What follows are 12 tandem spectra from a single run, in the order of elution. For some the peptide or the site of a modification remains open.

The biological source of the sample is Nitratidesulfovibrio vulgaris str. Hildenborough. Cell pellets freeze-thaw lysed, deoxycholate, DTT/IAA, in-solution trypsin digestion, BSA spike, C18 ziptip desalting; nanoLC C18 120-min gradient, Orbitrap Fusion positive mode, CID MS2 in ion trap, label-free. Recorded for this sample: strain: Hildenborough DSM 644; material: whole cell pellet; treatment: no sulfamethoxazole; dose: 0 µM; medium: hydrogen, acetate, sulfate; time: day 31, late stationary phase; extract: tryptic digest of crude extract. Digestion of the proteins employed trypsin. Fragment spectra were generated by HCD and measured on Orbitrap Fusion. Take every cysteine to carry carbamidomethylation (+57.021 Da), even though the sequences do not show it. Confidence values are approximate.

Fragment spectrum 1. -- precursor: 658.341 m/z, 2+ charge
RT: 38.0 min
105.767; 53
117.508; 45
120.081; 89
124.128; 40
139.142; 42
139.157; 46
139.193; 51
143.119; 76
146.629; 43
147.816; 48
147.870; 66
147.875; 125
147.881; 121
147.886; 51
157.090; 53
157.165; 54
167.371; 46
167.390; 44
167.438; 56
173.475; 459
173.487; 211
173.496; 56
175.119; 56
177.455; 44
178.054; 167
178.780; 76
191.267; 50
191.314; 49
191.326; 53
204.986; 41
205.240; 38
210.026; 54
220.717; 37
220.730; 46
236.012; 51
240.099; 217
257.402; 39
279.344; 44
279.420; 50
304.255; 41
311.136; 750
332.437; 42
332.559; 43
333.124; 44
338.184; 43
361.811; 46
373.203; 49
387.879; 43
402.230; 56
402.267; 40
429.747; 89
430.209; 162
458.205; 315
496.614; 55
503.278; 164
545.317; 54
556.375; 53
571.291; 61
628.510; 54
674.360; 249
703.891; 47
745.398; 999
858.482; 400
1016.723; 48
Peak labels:
ion	m/z
y6	745.398
b3	311.136
y7	858.482
b4	458.205
y5	674.360
b2	240.099
y8++	503.278
a4	430.209
imm F	120.081
y7++	429.747
b5	571.291
y1	175.119
y4	545.317
y6++	373.203
Plausible peptides: {"(-17.03)-QQAFIAEQNKR": "very high"}

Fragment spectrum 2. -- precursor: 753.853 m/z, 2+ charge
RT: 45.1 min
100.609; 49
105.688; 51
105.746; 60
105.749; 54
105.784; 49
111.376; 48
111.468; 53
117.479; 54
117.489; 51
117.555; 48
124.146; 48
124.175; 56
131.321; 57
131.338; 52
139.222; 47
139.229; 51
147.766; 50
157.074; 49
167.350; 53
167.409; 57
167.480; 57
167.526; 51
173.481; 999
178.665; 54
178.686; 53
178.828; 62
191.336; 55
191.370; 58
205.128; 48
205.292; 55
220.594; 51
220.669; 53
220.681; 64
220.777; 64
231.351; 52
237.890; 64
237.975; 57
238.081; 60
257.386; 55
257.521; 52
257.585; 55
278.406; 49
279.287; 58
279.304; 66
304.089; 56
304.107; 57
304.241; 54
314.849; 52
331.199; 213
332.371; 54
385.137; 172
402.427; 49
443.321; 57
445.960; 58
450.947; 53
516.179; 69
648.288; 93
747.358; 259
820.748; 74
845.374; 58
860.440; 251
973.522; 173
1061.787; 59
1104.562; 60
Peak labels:
ion	m/z
y7	747.358
y8	860.440
y3	331.199
y9	973.522
b4-H2O	385.137
y6	648.288
b5-H2O	516.179
y10	1104.562
Plausible peptides: {"EGSEMLIVSDDPSK": "high"}

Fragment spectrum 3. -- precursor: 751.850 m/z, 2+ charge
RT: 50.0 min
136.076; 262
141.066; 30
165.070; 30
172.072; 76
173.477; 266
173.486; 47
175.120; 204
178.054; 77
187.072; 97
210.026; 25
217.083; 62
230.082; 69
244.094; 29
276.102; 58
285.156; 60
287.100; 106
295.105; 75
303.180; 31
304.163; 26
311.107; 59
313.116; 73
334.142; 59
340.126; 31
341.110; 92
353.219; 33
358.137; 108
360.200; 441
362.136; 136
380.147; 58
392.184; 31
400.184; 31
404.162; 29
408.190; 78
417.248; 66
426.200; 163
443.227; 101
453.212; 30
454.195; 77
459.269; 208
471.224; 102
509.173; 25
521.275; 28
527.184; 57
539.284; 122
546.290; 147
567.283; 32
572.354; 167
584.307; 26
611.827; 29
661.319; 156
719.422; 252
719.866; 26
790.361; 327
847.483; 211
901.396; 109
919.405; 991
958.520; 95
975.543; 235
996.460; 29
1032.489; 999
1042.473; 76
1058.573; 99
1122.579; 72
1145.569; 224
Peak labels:
ion	m/z
y8	1032.489
y7	919.405
y6	790.361
y9	1145.569
y1	175.120
y5	661.319
y4	546.290
y7-H2O	901.396
b4	358.137
int. DGN	287.100
b5	471.224
a5	443.227
b2	187.072
b4-NH3	341.110
b5-NH3	454.195
int. GN	172.072
y3	417.248
int. GNL	285.156
b6-NH3	567.283
int. DGNL	400.184
b4-H2O	340.126
b5-H2O	453.212
b3	244.094
b6	584.307
y2	304.163
Plausible peptides: {"ADGNLLEEDELER": "very high"}
Likely interfering peptide: DTYM(+15.99)QQFLVGQR/2 at m/z 751.36, with b2 217.083, y2 303.180, y3 360.200, b3 380.147, y4 459.269, b4 527.184, y5 572.354, y6 719.422, y7 847.483, y8 975.543, y9 1122.579

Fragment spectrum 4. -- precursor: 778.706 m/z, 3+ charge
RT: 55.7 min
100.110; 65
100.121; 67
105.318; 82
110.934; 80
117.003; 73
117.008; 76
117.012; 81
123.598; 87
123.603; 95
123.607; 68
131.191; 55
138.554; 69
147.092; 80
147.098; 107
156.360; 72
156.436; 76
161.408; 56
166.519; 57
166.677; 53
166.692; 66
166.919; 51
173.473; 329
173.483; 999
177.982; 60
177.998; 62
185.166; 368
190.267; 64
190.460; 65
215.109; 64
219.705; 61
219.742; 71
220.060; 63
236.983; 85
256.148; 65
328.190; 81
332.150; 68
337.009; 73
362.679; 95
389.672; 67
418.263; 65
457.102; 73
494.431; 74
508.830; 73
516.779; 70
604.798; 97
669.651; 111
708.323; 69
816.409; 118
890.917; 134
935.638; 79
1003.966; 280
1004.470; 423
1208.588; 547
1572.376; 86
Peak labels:
ion	m/z
y11	1208.588
y18++ isotope	1004.470
a2	185.166
y18++	1003.966
y16++	890.917
y7	816.409
y18+++	669.651
y11++	604.798
b3	328.190
Plausible peptides: {"IVDPETNEEVPHGTPGEVVCR": "low"}

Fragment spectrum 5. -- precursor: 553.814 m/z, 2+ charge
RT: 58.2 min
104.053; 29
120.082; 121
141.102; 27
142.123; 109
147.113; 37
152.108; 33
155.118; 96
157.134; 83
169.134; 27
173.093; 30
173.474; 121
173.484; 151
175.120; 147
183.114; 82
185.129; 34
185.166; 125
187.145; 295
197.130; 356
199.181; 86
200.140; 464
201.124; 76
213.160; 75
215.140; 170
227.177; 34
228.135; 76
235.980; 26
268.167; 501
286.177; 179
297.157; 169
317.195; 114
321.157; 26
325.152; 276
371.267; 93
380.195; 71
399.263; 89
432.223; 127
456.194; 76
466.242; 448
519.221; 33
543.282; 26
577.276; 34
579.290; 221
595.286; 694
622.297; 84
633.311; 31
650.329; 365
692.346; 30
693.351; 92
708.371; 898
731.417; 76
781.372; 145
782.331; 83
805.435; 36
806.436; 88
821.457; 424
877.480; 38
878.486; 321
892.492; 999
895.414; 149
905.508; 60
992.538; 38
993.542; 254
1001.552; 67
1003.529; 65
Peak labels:
ion	m/z
y8	892.492
y6	708.371
y5	595.286
b3-H2O	268.167
y4	466.242
y7	821.457
b2-H2O	197.130
a2	187.145
y9	993.542
b3	286.177
b2	215.140
y1	175.120
a4	371.267
b4	399.263
int. LL-CO	199.181
int. AL-CO	157.134
int. AL	185.129
y5-H2O	577.276
int. LL	227.177
int. TA	173.093
y2-NH3	321.157
Plausible peptides: {"LTALLEGAYR": "very high"}

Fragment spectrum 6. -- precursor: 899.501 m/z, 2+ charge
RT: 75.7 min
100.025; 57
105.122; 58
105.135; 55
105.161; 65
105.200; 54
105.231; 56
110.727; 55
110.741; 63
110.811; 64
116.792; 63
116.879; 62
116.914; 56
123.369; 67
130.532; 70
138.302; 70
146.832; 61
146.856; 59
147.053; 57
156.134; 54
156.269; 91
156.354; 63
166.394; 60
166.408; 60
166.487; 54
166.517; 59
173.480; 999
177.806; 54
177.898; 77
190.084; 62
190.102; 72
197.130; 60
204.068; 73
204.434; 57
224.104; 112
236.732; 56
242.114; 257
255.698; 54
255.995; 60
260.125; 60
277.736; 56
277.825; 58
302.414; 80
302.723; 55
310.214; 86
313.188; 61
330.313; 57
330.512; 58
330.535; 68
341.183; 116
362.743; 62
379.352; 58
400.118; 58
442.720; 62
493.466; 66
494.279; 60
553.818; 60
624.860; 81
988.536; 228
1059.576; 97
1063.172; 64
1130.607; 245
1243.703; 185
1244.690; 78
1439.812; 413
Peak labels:
ion	m/z
y15	1439.812
b3-H2O	242.114
y12	1130.607
y10	988.536
y13	1243.703
b4-H2O	341.183
y11	1059.576
int. PVI	310.214
int. IAAG	313.188
b3	260.125
Plausible peptides: {"ASTVPVIAAGGVATLEDVK": "high"}

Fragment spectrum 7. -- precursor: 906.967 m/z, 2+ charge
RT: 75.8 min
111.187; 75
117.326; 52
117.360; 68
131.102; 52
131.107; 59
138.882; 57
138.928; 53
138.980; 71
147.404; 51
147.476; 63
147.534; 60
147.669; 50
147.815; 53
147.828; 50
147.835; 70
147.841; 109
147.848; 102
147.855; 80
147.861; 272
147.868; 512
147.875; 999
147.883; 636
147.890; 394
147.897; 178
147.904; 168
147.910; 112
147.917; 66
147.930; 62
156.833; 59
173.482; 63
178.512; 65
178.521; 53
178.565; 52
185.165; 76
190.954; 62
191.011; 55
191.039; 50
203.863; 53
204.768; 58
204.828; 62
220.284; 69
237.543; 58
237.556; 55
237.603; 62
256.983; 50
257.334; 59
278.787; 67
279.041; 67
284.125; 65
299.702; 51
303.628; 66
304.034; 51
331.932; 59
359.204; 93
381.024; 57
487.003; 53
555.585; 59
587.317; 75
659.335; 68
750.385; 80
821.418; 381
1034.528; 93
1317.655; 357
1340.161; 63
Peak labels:
ion	m/z
y7	821.418
y11	1317.655
y9	1034.528
y3	359.204
y6	750.385
a2	185.165
y5	587.317
y11++	659.335
Plausible peptides: {"VIGPEPWNVAYVEPSR": "high"}

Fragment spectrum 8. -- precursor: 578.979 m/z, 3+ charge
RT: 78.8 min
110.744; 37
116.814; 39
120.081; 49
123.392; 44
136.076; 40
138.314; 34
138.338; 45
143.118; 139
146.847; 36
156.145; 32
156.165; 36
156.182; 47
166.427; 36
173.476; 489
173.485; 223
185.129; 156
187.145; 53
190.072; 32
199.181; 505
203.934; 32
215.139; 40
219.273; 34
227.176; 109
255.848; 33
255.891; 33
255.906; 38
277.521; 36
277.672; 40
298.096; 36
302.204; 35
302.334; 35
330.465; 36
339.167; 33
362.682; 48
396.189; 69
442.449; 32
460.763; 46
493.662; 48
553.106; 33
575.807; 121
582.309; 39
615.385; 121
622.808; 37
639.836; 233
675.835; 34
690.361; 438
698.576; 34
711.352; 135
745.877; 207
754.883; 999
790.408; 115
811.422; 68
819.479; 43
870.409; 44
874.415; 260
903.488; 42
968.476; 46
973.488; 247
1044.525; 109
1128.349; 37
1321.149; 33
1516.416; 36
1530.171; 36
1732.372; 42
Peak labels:
ion	m/z
y13++	754.883
a2	199.181
y12++	690.361
y11++	639.836
y13-H2O++	745.877
y9++	575.807
y6-NH3	790.408
b2	227.176
y14++	811.422
imm F	120.081
y7++	460.763
y7-NH3	903.488
Plausible peptides: {"LIETGATEIMFTRPR": "high"}
Likely interfering peptide: IAVYEMLYR/2 at m/z 579.30, with b2 185.129, y4 582.309, y5 711.352, y6 874.415, y7 973.488, y8 1044.525

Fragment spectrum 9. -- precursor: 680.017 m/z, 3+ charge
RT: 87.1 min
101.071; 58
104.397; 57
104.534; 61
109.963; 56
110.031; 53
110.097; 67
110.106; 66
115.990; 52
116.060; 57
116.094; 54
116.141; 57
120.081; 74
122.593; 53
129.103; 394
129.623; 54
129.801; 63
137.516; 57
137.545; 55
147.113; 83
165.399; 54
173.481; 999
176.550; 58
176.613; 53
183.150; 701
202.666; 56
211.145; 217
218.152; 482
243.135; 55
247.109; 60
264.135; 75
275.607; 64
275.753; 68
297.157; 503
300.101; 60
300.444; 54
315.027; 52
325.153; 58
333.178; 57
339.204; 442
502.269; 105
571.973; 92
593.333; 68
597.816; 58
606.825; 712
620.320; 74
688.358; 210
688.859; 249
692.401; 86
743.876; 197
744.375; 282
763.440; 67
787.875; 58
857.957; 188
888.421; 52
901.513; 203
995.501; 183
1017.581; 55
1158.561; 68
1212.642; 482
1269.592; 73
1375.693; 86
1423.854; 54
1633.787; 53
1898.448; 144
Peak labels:
ion	m/z
y12++	606.825
a4	297.157
y2	218.152
y12	1212.642
int. PIQ	339.204
y1-H2O	129.103
y14-NH3++ isotope	744.375
y13++ isotope	688.859
y13++	688.358
y14-NH3++	743.876
int. PIQY	502.269
y13	1375.693
y6	692.401
y1	147.113
imm F	120.081
y5	593.333
y7	763.440
b4	325.153
y12-H2O++	597.816
imm Q	101.071
y3	333.178
Plausible peptides: {"(-17.03)-QGGVPIQYPTGGHAVFIDAK": "high"}

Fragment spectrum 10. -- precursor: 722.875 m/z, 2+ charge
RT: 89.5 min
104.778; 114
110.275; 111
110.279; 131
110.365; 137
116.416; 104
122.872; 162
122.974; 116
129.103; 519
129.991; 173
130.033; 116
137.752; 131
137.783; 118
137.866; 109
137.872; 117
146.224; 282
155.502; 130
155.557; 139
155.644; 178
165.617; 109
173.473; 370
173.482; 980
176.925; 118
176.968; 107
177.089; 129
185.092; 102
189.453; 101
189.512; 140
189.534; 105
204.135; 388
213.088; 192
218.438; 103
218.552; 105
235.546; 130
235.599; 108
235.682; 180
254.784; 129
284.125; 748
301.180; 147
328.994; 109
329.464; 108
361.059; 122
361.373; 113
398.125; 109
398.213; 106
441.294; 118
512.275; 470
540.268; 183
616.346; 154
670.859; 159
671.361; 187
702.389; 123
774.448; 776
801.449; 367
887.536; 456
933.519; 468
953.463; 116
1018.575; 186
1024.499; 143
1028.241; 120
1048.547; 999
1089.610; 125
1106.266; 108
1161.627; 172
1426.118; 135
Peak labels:
ion	m/z
y10	1048.547
b3	284.125
y9	933.519
b2	213.088
y11	1161.627
y6	616.346
a2	185.092
Plausible peptides: {"DPAIDGFLAIEGAR": "high"}

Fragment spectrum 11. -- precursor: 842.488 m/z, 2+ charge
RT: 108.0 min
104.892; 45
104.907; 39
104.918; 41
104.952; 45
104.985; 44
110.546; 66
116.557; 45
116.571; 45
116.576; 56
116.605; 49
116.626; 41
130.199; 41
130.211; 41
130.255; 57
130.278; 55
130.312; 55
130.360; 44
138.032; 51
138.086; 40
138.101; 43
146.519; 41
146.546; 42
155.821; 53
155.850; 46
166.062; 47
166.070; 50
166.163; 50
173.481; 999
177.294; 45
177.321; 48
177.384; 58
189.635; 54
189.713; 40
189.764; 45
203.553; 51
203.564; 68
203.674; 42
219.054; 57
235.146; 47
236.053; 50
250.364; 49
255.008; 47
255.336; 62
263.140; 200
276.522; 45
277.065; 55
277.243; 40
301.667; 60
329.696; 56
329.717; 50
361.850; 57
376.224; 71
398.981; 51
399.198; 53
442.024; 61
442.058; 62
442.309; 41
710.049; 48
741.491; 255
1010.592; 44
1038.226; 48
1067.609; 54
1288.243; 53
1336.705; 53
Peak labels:
ion	m/z
y7	741.491
b2	263.140
b3	376.224
y11	1067.609
a2	235.146
y10	1010.592
Plausible peptides: {"VYLIGAGPGDPGLLTLK": "high"}

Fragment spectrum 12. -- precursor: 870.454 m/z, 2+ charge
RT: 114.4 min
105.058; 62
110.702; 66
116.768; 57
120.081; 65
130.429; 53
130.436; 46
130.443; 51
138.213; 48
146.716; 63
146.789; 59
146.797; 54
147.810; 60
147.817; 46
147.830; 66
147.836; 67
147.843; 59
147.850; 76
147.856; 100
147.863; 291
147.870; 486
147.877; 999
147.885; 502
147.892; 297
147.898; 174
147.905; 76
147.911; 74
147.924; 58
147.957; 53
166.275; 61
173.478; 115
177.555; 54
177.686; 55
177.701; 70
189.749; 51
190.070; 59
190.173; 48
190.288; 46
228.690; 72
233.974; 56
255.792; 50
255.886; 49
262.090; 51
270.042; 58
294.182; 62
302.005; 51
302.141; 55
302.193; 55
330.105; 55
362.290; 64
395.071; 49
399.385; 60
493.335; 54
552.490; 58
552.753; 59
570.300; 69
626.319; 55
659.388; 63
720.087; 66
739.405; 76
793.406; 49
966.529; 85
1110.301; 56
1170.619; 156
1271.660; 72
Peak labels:
ion	m/z
y10	1170.619
y8	966.529
y6	739.405
y11	1271.660
b5	570.300
imm F	120.081
a3	294.182
y5	626.319
Plausible peptides: {"(-17.03)-QPLFTGFNILSTYQK": "high"}